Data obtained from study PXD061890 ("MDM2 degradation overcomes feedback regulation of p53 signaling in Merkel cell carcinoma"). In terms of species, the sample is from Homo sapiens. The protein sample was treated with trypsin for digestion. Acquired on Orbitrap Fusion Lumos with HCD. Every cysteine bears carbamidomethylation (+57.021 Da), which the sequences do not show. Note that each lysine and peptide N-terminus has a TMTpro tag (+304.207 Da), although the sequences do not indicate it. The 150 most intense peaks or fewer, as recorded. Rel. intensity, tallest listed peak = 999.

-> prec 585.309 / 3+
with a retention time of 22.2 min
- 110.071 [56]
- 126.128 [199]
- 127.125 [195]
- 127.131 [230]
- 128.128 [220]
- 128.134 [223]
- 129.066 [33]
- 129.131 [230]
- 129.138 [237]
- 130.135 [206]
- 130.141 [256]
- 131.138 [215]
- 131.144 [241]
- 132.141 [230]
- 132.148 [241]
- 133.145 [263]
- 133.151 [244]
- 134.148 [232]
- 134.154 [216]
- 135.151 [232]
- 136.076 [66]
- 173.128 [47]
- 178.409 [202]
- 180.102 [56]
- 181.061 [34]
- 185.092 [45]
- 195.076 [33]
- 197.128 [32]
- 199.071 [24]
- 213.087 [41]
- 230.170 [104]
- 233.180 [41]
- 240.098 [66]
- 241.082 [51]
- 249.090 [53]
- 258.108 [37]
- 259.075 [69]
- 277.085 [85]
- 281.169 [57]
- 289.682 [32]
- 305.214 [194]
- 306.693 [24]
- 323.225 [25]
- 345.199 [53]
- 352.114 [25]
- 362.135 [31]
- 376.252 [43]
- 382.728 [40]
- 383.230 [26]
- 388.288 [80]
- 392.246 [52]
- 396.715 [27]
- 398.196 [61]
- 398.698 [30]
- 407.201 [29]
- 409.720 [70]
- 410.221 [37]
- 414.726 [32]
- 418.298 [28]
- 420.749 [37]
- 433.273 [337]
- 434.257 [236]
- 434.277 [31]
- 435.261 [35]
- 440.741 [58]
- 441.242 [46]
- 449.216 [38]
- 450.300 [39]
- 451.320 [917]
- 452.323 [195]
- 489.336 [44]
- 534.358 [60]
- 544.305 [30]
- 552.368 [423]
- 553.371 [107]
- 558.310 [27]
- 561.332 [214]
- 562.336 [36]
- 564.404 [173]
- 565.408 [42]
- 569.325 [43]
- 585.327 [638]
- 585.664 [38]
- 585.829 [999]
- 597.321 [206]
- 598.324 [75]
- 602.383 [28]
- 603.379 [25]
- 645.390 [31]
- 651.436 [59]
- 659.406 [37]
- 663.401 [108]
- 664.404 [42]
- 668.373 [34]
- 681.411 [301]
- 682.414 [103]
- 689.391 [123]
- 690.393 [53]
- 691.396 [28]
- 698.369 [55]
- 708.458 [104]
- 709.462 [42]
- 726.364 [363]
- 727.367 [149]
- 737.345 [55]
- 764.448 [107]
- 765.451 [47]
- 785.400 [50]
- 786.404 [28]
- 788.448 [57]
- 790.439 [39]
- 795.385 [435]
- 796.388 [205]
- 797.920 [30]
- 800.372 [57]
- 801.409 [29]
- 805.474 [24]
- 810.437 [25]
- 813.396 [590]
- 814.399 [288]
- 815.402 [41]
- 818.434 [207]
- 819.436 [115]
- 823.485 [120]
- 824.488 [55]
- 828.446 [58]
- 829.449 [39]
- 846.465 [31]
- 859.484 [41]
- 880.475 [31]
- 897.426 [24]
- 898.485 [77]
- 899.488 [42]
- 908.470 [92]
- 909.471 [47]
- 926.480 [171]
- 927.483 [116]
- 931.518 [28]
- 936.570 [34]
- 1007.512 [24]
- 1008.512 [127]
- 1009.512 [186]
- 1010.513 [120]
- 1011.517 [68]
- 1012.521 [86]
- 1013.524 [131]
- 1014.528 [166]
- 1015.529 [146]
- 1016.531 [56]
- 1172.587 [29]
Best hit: EYESLM(+15.99)ETK
Conf.: 99%
Modified residues: oxidation on M6
Chemical formula: C64[13C]14H126N12[15N]4O26S
Calculated monoisotopic mass: 1752.9101 Da
Cleavages seen: 8 of 8
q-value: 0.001
Protein match: S phase cyclin A-associated protein in the endoplasmic reticulum (SCAPER, Q9BY12)
Protein positions: 885-893
Organism: Homo sapiens
Order not fixed by the main ion series: none
Peak identities:
451.32 y1
552.37 y2
681.41 y3
828.45 y4
414.73 y4++
434.26 b1
597.32 b2
726.36 b3
813.40 b4
926.48 b5
534.36 y2-H2O
663.40 y3-H2O
764.45 y4-CH4SO
810.44 y4-H2O
382.73 y4-CH4SO++
795.39 b4-H2O
908.47 b5-H2O
1009.51 b6-CH4SO
569.33 a2
698.37 a3
785.40 a4
898.49 a5
249.09 internal M(+15.99)E-CO
259.08 internal M(+15.99)E-H2O
277.09 internal M(+15.99)E
136.08 imm(Y)
305.21 intact tag
126.13 tag reporter
127.13 tag reporter
127.13 tag reporter
128.13 tag reporter
128.13 tag reporter
129.13 tag reporter
129.14 tag reporter
130.14 tag reporter
130.14 tag reporter
131.14 tag reporter
131.14 tag reporter
132.14 tag reporter
132.15 tag reporter
133.15 tag reporter
133.15 tag reporter
134.15 tag reporter
134.15 tag reporter
135.15 tag reporter
383.23 y4-CH4SO++ M+1
435.26 b1 M+1
452.32 y1 M+1
553.37 y2 M+1
598.32 b2 M+1
664.40 y3-H2O M+1
682.41 y3 M+1
727.37 b3 M+1
765.45 y4-CH4SO M+1
786.40 a4 M+1
796.39 b4-H2O M+1
814.40 b4 M+1
815.40 b4 M+2
829.45 y4 M+1
899.49 a5 M+1
909.47 b5-H2O M+1
927.48 b5 M+1
1010.51 b6-CH4SO M+1
1011.52 b6-CH4SO M+2
1012.52 b6-CH4SO M+3